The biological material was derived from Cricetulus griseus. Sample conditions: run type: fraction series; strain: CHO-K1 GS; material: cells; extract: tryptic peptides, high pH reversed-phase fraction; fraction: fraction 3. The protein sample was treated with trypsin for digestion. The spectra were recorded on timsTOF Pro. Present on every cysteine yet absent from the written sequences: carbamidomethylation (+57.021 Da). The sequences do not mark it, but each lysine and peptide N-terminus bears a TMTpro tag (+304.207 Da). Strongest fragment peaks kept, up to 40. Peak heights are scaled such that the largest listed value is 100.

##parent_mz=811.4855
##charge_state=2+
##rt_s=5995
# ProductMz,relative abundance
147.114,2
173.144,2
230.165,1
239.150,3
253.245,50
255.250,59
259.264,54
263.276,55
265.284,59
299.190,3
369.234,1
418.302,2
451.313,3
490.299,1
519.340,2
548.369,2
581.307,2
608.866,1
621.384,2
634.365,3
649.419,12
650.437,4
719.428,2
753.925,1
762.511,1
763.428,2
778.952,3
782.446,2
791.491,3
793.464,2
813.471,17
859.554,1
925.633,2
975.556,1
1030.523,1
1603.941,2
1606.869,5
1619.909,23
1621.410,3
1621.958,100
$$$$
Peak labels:
451.31 y1
649.42 y3
762.51 y4
859.55 y5
418.30 b1
519.34 b2
634.37 b3
763.43 b4
1621.96 parent
Assignment: LTDEPLPTK - 90%
Modified residues: only the fixed ones; Elemental formula: C61[13C]14H126N12[15N]4O22; Theoretical neutral mass: 1620.9584 Da; Explained intensity: 26%; Backbone bonds with an ion: 7 of 8; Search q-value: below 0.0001; Measured neutral mass: 1620.956 Da